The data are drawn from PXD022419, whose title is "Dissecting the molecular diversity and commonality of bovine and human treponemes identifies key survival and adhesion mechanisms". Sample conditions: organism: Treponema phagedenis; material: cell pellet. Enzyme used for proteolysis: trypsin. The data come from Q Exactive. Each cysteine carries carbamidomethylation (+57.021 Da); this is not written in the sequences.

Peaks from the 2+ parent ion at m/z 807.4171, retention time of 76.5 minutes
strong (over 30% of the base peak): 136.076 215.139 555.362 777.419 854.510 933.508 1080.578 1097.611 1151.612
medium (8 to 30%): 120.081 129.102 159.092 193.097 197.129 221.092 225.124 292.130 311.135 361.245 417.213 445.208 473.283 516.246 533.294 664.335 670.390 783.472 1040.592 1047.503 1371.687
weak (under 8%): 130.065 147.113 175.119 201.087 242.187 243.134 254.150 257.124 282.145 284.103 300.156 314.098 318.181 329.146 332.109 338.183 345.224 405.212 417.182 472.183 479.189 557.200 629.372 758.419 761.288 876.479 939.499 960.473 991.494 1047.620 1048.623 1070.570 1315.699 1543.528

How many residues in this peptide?
Length: 15 residues.

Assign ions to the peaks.
147.113,y1
361.245,y3
533.294,y5
664.335,y6
777.419,y7
876.479,y8
933.508,y9
1080.578,y10
1151.612,y11
1371.687,y13
243.134,b2
300.156,b3
129.102,y1-18
242.187,y2-18
225.124,b2-18
282.145,b3-18
445.208,b4-18
516.246,b5-18
215.139,a2
193.097,internal GY-28
221.092,internal GY
292.130,internal GYA
405.212,internal IGYA
417.182,internal LMGD
120.081,immonium F
136.076,immonium Y

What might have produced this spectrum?
EIGYAFGVLMGDTLK (confidence 99%)
Probable second peptide in the scan: ESDWGWAIDPIGLR (2+), giving y1 175.119, b3 332.109, y3 345.224, y5 555.362, y6 670.390, b6 761.288, y7 783.472, y8 854.510, y9 1040.592, y10 1097.611